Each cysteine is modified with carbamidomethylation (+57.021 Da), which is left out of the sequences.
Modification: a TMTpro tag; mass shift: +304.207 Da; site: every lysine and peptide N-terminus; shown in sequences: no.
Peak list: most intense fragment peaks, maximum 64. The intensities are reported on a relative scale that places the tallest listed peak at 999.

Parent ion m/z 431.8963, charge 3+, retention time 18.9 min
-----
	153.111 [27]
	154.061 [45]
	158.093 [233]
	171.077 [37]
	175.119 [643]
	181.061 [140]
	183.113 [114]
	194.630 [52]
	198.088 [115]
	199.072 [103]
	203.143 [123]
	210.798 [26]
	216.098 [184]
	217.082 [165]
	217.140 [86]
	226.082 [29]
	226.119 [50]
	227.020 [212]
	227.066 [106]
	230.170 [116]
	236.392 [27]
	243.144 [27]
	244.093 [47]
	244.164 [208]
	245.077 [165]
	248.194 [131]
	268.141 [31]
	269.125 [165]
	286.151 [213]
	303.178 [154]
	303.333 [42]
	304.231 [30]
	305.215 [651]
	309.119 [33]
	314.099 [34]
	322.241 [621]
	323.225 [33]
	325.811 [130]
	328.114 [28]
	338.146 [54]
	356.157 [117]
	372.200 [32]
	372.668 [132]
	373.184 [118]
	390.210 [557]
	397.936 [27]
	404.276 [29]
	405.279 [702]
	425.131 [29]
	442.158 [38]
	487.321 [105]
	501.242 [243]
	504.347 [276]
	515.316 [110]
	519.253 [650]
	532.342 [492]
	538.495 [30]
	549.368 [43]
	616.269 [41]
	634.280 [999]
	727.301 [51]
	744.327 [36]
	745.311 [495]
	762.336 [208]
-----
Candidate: QVQDESQR
Conf.: secure, 99%
Modifications: only the fixed ones | Explained intensity: 72% | Bond coverage: 6 of 7 | Protein match: Plectin (Plec, P30427) | Residues: 1642-1649 | Measured neutral mass: 1292.667 Da
Ion assignments: 158.09 = y1-NH3; 175.12 = y1; 198.09 = internal SQ-H2O; 199.07 = internal ES-H2O; 216.10 = internal SQ; 217.08 = internal ES; 227.07 = internal DE-H2O; 244.09 = internal QD; 245.08 = internal DE; 286.15 = y2-NH3; 303.18 = y2; 305.22 = whole tag; 372.20 = y3-H2O; 372.67 = y6-H2O 2+; 373.18 = y3-NH3; 390.21 = y3; 405.28 = a1; 501.24 = y4-H2O; 504.35 = a2; 515.32 = b2-NH3; 519.25 = y4; 532.34 = b2; 616.27 = y5-H2O; 634.28 = y5; 744.33 = y6-H2O; 745.31 = y6-NH3; 762.34 = y6

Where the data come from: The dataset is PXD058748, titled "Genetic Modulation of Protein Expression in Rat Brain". Organism(s): Rattus norvegicus. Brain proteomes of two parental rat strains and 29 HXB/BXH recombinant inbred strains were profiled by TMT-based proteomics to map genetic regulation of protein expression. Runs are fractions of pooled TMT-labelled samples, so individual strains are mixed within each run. Conditions of this sample: material: whole brain. Proteolysis was carried out with trypsin. Acquisition details: instrument Orbitrap Fusion, fragmentation HCD.